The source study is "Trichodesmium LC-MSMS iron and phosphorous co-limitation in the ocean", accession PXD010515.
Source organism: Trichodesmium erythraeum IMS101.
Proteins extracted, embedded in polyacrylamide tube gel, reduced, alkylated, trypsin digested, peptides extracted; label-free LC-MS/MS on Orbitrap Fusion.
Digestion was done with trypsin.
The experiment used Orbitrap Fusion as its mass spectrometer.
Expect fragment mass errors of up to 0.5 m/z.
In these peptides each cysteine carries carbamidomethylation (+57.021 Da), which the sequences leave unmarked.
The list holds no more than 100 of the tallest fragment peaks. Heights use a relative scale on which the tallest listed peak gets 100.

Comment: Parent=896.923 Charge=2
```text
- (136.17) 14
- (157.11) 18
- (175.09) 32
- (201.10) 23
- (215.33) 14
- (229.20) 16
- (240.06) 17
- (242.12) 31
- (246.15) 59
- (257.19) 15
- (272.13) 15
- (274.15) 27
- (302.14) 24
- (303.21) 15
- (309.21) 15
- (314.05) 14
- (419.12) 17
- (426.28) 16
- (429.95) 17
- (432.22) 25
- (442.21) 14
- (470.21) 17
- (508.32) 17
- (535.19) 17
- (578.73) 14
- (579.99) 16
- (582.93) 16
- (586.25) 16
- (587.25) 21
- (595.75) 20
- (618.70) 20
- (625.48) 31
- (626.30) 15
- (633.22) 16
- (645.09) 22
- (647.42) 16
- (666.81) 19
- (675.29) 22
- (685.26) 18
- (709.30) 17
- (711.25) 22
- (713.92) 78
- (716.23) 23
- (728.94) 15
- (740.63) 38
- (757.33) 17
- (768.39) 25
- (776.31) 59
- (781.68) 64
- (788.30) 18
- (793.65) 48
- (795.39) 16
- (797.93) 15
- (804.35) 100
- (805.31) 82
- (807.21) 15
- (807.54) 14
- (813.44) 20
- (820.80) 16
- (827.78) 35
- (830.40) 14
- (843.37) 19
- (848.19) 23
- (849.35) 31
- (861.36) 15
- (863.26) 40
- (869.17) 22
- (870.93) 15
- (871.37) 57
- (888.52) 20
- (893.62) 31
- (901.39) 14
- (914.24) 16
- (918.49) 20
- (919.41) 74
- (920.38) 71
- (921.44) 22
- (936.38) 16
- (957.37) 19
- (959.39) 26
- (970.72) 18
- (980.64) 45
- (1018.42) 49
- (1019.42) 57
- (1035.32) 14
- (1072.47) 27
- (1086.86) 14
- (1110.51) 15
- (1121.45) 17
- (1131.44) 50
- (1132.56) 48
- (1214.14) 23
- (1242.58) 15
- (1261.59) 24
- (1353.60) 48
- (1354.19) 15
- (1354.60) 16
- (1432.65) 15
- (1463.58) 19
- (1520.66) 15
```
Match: CLSTAELVN(deam)EGGEGTVR - 95%
PTMs: deamidation on N9
Molecular formula: C72H121N21O30S
Calculated monoisotopic mass: 1791.8309 Da
Explained intensity: 20%
Taxon: Trichodesmium erythraeum
Neutral mass: 1791.831 Da
Fragment annotation:
y8	804.35
y9	919.41
a2	246.15
y11	1131.44
y10	1018.42
y1	175.09
y2 or b2	274.15
y4	432.22
y7	675.29
y1-18	157.11
b7-18	757.33
y14	1432.65
y12-18	1242.58
y9-18	901.39